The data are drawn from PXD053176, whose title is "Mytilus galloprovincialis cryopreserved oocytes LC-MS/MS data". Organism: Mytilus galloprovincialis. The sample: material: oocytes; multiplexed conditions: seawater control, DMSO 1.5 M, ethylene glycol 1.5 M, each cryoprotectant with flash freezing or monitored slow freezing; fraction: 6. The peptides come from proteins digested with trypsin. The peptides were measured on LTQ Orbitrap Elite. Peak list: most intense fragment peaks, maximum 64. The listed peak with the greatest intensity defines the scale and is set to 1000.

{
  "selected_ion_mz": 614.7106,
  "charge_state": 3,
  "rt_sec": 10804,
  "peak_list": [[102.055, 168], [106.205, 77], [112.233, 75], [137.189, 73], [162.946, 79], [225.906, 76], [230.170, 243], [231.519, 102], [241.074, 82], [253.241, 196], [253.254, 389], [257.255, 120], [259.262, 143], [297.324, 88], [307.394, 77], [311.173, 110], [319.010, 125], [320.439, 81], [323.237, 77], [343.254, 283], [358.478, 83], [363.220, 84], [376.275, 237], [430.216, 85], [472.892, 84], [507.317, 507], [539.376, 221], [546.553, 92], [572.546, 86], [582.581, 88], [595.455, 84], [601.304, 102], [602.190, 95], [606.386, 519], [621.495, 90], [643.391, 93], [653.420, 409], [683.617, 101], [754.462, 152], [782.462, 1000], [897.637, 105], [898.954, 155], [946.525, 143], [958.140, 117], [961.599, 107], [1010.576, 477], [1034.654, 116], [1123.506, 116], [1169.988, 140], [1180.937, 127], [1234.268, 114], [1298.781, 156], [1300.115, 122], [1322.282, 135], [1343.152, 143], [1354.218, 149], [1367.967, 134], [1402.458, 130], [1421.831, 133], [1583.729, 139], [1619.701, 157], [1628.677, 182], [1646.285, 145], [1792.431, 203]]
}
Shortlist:
1) [+229.1629]-LPVNEVELLVMK[+229.1629]	firm
PTMs: a TMT 6/10/11-plex tag on the N-terminus and a TMT 6/10/11-plex tag on K12 | Formula: C79[13C]8H150N16[15N]2O22S | Precursor error: -0.1 ppm | Share of listed intensity explained: 42% | Measured neutral mass: 1841.110 Da | Order not shown by the fragments: P2-V3
What each peak is: imm. E 102.055 | tag ion 230.170 | int PVN 311.173 | b1 343.254 | y1 376.275 | y2 507.317 | b3 539.376 | y3 606.386 | b4 653.420 | a5 754.462 | b5 782.462 | y6 961.599 | b7 1010.576